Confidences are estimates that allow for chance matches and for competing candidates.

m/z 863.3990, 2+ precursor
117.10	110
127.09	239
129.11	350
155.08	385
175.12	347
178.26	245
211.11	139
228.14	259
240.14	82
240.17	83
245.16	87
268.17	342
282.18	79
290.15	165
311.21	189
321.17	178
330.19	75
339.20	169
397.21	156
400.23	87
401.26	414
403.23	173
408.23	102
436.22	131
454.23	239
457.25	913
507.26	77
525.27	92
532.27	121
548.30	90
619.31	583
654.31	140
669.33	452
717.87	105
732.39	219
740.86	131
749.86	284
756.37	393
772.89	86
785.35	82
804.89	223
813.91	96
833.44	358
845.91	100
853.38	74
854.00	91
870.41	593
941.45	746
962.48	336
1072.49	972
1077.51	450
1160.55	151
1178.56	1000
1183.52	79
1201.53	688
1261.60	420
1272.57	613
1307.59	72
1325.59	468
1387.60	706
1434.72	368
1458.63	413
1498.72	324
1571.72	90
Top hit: GPLADAEMANSPDGPGAR (0.99)
Formula: C70H112N22O27S
Error: +2.7 ppm
Backbone bonds with an ion: 13 of 17
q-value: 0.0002
Species: Rhizobium etli
Labelled peaks:
- 175.12: y1
- 400.23: y4
- 457.25: y5
- 669.33: y7
- 756.37: y8
- 870.41: y9
- 941.45: y10
- 1072.49: y11
- 1201.53: y12
- 1272.57: y13
- 1387.60: y14
- 1458.63: y15
- 1571.72: y16
- 155.08: b2
- 268.17: b3
- 339.20: b4
- 454.23: b5
- 525.27: b6
- 654.31: b7
- 785.35: b8
- 853.38: y9-NH3
- 1183.52: y12-H2O
- 436.22: b5-H2O
- 507.26: b6-H2O
- 127.09: a2
- 240.17: a3
- 311.21: a4
- 282.18: int(PLA)
- 397.21: int(PLAD)

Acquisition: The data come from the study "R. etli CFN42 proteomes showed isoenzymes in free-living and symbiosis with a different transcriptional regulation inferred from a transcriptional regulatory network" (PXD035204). Sampled organism(s): Rhizobium etli CFN 42. Experimental condition: strain: CFN42; material: bacteroids from root nodules; setting: symbiosis with Phaseolus vulgaris; time: 18 days post-inoculation. The peptides result from digestion with trypsin. Instrument: LTQ; fragmentation: HCD.